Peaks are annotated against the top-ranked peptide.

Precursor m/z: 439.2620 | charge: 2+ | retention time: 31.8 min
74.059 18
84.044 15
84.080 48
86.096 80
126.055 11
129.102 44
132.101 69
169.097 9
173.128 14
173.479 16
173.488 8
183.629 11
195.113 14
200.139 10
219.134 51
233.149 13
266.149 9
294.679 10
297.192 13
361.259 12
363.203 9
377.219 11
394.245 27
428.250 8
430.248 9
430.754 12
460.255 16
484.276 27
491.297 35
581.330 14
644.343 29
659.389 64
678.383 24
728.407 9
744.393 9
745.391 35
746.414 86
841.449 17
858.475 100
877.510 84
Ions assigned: 84.080 immonium K-NH3, 86.096 immonium L/I, 132.101 y(1), 169.097 internal AP, 195.113 internal PP, 200.139 b(2), 219.134 y(2), 266.149 internal APP, 294.679 b(6) 2+, 297.192 b(3), 363.203 internal APPP, 377.219 b(4)-NH3, 394.245 b(4), 460.255 internal PPPPA, 484.276 y(5), 491.297 b(5), 581.330 y(6), 659.389 b(7), 678.383 y(7), 728.407 b(8)-H2O, 746.414 b(8), 877.510 precursor
Assignment: KAPPPPASI (confident, 99%)
Calculated mass: 876.5069 Da
Mass error: +2.9 ppm
Share of listed intensity explained: 65%
Bonds covered: 7 of 8
Taxon: Homo sapiens
Precursor neutral mass: 876.509 Da
Order not shown by the fragments: K1-A2

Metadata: Species: Homo sapiens. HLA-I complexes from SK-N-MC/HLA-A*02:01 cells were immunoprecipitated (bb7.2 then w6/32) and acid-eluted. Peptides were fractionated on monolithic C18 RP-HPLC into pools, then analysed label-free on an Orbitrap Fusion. Experimental condition: run type: fraction series; strain: SK-N-MC expressing HLA-A*02:01; material: cells; health: Ewing sarcoma; treatment: untreated; extract: HLA class I peptides (bb7.2 immunoprecipitation); fraction: 2. Was there a digestion step? No, the peptides were measured without protease treatment. Instrument for these spectra: Orbitrap Fusion.